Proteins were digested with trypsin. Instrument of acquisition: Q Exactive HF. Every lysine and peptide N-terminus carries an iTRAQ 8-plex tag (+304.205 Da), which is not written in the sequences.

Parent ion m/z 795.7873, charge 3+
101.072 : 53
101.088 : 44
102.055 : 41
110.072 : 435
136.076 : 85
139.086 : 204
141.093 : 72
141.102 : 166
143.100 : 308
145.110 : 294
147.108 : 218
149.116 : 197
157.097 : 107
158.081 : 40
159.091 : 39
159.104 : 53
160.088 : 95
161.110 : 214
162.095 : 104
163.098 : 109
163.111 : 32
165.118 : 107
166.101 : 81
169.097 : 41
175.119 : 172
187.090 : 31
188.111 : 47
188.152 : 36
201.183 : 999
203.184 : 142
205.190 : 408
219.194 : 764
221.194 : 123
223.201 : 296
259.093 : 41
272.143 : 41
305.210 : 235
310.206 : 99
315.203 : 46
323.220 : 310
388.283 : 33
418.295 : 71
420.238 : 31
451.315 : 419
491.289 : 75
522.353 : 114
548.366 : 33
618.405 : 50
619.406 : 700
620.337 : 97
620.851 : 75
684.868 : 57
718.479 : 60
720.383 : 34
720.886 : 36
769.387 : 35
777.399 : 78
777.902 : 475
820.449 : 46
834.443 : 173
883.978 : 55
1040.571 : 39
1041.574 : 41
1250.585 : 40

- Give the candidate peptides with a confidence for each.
  WKNSDEADLVPAK
How sure: firm, 99%
Not ruled out: -

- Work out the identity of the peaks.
  451.315 is y1 | 522.353 is y2 | 619.406 is y3 | 310.206 is y3^2 | 718.479 is y4 | 491.289 is b1 | 684.868 is b6^2 | 720.383 is b7^2 | 777.902 is b8^2 | 834.443 is b9^2 | 883.978 is b10^2 | 769.387 is b8-NH3^2 | 102.055 is immonium E | 159.091 is immonium W | 305.210 is intact tag | 720.886 is b7^2 M+1